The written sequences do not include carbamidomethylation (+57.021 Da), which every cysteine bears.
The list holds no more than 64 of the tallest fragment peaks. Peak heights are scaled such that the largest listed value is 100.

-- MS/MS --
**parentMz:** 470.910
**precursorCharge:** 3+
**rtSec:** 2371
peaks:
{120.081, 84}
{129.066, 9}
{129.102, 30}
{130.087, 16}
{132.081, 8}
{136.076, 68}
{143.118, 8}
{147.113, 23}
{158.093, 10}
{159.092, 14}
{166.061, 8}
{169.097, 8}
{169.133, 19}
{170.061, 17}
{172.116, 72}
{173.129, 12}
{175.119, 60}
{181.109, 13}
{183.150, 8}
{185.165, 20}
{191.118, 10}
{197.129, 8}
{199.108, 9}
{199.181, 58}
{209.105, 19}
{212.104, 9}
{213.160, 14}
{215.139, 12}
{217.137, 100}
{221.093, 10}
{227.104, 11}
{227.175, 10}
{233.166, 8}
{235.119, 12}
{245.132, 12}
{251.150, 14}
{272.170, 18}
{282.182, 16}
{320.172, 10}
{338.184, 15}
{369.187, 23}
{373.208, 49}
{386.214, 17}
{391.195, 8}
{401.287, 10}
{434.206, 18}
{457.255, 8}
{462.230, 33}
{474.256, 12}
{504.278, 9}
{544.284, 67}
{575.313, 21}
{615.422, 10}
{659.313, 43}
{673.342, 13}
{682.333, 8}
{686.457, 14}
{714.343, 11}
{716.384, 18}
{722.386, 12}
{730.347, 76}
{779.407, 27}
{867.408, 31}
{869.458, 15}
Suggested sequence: MLVSIHADSAPNR
Chance of being right: 0.99
Competing matches: none close
Modified residues: none | Chemical formula: C59H99N19O19S | Cleavages seen: 8 of 12 | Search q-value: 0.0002 | Protein match: N-acetylmuramoyl-L-alanine amidase (amiB, B4F202) | Protein positions: 250-262 | Taxon: Proteus mirabilis
Peak annotations:
175.119,y1
386.214,y3
457.255,y4
544.284,y5
659.313,y6
730.347,y7
867.408,y8
434.206,y8²⁺
245.132,b2
158.093,y1-NH3
369.187,y3-NH3
217.137,a2
320.172,internal SIH-H2O
338.184,internal SIH

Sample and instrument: Organisms in this study: Candida albicans and Proteus mirabilis HI4320. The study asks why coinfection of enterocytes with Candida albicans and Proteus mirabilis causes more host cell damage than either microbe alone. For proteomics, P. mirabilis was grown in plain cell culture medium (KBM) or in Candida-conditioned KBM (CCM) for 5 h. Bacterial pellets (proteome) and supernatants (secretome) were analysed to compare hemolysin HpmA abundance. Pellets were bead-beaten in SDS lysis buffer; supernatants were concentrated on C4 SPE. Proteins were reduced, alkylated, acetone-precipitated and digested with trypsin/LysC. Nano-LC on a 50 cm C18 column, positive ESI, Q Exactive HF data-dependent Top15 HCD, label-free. The sample: strain: HI4320; medium: KBM cell culture medium; treatment: none (unconditioned medium); time: 5 h. The digest was prepared with trypsin. Recorded on Q Exactive HF.